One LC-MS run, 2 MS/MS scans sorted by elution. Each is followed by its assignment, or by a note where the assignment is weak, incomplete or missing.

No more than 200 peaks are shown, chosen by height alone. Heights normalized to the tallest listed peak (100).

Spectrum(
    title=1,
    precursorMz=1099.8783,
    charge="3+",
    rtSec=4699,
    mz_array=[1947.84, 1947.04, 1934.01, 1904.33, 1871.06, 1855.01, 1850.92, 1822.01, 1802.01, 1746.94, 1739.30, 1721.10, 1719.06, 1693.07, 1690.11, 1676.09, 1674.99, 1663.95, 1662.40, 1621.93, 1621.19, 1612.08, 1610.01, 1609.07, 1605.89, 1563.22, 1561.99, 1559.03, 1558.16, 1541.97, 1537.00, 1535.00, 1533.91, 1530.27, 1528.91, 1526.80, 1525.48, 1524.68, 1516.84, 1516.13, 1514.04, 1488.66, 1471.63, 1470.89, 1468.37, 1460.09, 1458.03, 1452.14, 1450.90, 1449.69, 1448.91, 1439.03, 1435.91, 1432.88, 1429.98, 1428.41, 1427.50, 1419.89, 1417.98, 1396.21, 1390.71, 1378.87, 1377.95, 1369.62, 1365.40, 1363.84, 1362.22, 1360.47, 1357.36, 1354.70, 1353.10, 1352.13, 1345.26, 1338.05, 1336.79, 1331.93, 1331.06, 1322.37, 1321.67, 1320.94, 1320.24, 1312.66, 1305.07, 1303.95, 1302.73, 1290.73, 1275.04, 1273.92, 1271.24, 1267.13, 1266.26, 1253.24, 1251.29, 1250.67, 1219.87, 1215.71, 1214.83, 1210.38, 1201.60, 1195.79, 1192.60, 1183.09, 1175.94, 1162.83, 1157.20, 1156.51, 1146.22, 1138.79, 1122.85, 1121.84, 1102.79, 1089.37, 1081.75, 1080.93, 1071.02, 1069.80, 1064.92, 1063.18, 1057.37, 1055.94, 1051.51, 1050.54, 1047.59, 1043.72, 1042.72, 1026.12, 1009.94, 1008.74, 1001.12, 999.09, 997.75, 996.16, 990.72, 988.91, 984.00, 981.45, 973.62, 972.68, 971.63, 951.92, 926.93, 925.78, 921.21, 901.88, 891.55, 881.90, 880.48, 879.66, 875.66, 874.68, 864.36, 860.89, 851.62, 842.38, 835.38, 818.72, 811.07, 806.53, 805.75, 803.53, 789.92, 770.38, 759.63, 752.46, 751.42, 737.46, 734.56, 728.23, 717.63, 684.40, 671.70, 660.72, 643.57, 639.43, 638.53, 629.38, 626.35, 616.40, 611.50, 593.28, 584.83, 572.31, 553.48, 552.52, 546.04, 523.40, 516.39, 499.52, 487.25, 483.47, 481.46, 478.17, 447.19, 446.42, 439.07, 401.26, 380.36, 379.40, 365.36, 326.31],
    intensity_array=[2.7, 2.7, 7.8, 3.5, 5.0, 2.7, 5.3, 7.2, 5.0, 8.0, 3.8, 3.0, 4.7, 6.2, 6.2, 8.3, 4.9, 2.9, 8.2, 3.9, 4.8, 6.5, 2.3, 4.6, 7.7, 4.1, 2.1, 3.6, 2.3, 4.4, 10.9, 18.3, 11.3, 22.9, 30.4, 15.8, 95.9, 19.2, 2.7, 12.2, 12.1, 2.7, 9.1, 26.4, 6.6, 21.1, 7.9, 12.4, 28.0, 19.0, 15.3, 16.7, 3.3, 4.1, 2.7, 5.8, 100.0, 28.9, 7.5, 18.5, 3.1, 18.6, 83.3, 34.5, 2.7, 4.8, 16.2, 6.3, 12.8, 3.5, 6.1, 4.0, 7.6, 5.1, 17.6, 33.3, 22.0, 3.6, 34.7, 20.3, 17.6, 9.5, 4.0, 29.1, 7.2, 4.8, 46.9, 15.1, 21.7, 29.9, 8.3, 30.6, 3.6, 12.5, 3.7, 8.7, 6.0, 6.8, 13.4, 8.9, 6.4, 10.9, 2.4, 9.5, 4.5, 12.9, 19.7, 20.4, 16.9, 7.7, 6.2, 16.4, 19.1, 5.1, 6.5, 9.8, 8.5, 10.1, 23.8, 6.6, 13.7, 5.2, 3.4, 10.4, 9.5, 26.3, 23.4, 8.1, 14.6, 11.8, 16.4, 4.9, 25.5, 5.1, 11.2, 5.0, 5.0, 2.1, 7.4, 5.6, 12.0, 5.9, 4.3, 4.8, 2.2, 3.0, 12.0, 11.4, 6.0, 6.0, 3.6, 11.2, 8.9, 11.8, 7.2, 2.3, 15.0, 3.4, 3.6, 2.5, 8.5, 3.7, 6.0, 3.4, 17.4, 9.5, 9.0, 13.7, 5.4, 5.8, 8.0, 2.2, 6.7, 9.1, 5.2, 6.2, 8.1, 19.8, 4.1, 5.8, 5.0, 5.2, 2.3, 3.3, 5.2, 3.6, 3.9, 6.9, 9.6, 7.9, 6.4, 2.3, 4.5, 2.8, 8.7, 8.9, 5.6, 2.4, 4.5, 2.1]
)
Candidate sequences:
1) LHEEEIQELQAQIQEQHVQIDVDVSKPD (prob. 50%)
Fragment matches: 751.42 b6, 752.46 b6 M+1, 1042.72 b17^2, 1089.37 y19^2, 1156.51 b19^2, 1321.67 y23-H2O^2, 1331.06 y23^2, 1460.09 y25^2, 1524.68 y26^2, 1525.48 b26-H2O^2, 1947.04 b16

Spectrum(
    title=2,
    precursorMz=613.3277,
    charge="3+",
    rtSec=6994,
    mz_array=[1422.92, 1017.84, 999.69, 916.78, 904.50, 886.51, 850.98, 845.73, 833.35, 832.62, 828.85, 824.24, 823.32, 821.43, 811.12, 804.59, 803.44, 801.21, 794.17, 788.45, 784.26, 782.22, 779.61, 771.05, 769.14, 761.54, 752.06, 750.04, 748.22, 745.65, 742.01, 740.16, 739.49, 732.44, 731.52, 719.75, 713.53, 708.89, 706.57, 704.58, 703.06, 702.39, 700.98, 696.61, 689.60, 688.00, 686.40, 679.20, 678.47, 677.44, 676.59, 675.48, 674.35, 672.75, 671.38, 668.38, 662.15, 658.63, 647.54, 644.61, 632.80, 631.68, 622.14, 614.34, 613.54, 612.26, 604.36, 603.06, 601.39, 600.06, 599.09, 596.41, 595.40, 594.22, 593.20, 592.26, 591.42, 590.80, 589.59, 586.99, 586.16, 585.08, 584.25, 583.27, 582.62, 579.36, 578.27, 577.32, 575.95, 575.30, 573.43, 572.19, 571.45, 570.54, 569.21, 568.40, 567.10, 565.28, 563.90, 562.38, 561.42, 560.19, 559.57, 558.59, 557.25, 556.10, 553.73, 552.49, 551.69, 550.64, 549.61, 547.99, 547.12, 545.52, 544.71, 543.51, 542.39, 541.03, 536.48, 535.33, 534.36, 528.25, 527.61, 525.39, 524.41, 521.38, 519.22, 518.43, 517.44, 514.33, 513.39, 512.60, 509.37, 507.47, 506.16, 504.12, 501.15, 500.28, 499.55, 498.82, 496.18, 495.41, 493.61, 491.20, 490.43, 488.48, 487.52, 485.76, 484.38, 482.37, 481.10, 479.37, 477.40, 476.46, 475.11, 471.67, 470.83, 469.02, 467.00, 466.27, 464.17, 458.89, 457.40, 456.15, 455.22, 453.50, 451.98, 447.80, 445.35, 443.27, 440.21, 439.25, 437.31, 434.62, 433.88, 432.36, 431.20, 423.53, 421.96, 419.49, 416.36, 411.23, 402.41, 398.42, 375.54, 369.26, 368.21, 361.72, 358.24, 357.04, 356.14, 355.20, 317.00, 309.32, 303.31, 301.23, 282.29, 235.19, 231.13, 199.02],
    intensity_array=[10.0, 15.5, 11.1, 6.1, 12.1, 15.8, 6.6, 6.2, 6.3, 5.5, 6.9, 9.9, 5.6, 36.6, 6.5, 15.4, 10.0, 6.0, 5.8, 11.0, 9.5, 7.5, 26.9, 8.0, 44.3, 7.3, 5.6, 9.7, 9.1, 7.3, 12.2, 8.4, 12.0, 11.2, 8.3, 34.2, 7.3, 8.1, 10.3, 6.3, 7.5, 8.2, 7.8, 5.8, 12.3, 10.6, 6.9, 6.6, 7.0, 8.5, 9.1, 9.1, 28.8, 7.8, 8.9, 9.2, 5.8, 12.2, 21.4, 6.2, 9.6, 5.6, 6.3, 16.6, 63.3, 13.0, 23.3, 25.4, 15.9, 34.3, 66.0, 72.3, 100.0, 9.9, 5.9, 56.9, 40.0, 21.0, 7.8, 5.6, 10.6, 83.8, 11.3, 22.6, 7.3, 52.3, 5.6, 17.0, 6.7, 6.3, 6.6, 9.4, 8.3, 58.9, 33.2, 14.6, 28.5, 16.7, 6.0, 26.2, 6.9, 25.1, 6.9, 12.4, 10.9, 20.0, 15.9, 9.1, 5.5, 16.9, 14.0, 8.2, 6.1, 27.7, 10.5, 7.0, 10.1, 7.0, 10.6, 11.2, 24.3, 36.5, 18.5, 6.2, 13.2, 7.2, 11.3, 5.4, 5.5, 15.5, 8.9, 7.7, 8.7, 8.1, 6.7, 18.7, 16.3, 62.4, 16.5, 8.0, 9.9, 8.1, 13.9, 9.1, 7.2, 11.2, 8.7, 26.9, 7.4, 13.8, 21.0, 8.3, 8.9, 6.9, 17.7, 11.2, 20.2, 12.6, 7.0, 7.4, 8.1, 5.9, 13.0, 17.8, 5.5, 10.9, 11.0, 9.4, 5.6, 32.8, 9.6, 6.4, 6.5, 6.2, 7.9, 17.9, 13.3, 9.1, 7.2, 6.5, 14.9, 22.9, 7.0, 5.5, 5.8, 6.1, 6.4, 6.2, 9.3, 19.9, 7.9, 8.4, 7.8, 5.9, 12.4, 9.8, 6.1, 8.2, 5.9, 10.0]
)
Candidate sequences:
1) YVIQDLATLFEELQR (prob. 90%)
Elemental formula: C84H132N20O26
Explained intensity: 9%
Source protein: HEAT repeat-containing protein 1 (HEATR1, Q9H583)
Protein's organism: Homo sapiens
Termini: one end was not made by the enzyme
Order not shown by the fragments: Y1-V2, I3-L6, A7-T8, Q14-R15
Fragment matches: 235.19 a2, 303.31 y2, 416.36 y3, 500.28 b9-H2O^2, 509.37 b9^2 or y8-H2O^2, 553.73 y9^2, 647.54 b11^2, 674.35 y5, 675.48 y5 M+1, 732.44 b6, 788.45 y13^2, 803.44 b7 or y6-H2O, 821.43 y6, 904.50 b8

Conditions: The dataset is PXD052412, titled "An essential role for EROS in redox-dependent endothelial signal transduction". In terms of species, the sample is from Homo sapiens. The proteins were cleaved with trypsin. Tandem mass spectra were obtained on LTQ Orbitrap Elite by means of CID fragmentation. The fragment scans are low resolution (about ±0.5 m/z).